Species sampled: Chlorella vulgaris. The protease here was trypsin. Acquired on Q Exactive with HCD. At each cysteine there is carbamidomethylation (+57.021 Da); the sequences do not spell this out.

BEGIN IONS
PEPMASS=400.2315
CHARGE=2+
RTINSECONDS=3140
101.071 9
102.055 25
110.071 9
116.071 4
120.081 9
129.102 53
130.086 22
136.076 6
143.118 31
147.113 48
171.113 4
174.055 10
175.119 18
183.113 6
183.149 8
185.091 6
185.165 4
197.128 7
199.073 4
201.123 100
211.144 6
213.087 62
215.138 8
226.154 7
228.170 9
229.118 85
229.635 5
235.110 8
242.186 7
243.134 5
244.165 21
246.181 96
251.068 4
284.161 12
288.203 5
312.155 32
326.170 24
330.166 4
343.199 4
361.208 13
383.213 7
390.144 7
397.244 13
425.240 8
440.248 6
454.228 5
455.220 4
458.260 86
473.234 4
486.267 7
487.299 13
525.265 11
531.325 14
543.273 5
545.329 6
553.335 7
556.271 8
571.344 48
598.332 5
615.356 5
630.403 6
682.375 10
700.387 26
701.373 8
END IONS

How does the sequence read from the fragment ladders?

A precursor at m/z 400.2315 with charge 2+ means a neutral mass of 798.448 Da.

y series (read from the C-terminus; start 19.018, water plus a proton):
y1 147.113: +128.095 = K
y2 246.181: +99.068 = V
y3 361.208: +115.027 = D
y4 458.260: +97.052 = P
y5 571.344: +113.084 = L/I
y6 700.387: +129.043 = E
From the last y ion to the intact peptide (MH+): 99.07 = V

Spectrum assigned to VELPDVK (calc. 798.449 Da). These steps cannot tell L from I.

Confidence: 0.99
What each peak is:
201.123: a2
246.181: y2
458.260: y4
229.118: b2
213.087: int(PD)
129.102: y1-H2O
147.113: y1
571.344: y5
312.155: int(PDV)
700.387: y6
102.055: imm E
326.170: int(LPD)
130.086: y1-NH3
361.208: y3
682.375: y6-H2O
228.170: y2-H2O
215.138: int(EL-CO)
183.149: int(LP-CO)
425.240: int(LPDV)
553.335: y5-H2O
211.144: int(LP)
440.248: y4-H2O
185.091: int(PD-CO)
243.134: int(EL)
229.635: y4 2+
343.199: y3-H2O